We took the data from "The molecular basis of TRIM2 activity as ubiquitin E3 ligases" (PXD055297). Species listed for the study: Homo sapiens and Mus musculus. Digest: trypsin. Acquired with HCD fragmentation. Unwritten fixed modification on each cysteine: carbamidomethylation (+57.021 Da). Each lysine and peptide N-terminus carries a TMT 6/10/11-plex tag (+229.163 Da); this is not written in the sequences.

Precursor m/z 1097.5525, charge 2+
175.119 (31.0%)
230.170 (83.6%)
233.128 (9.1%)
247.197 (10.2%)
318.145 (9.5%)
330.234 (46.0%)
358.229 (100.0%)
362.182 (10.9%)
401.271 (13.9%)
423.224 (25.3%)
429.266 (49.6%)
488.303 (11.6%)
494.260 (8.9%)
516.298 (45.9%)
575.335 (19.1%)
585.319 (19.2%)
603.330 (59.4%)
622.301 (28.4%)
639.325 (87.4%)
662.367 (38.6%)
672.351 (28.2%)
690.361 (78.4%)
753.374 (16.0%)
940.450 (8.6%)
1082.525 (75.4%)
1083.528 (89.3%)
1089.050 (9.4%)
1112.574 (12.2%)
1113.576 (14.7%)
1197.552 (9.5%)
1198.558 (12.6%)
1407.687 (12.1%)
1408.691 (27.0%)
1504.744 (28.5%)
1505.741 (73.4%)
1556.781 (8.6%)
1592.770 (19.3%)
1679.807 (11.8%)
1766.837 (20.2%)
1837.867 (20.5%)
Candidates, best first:
1. QASSSPPIDAATAEPYGFR [0.99]
Modified residues: only the fixed ones
Monoisotopic mass: 2193.0905 Da
Precursor mass error: -0.0 ppm
Intensity explained: 82%
Bond coverage: 11 of 18
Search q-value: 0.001
Taxon: Mus musculus
Neutral mass: 2193.090 Da
Cleavage: one end was not made by the enzyme
Residues the ladder does not order: P7-I8, T12-E14, P15-F18
Peak labels:
y1: 175.119
cleaved tag: 230.170
internal PYG: 318.145
a1: 330.234
b1: 358.229
y3-NH3: 362.182
a2: 401.271
internal PPID: 423.224
b2: 429.266
a3: 488.303
internal PPIDA: 494.260
b3: 516.298
a4: 575.335
b4-H2O: 585.319
b4: 603.330
y5-NH3: 622.301
y5: 639.325
a5: 662.367
b5-H2O: 672.351
b5: 690.361
y8: 940.450
y10: 1082.525
y10 isotope: 1083.528
b9: 1112.574
b9 isotope: 1113.576
y11: 1197.552
y11 isotope: 1198.558
y13: 1407.687
y14: 1504.744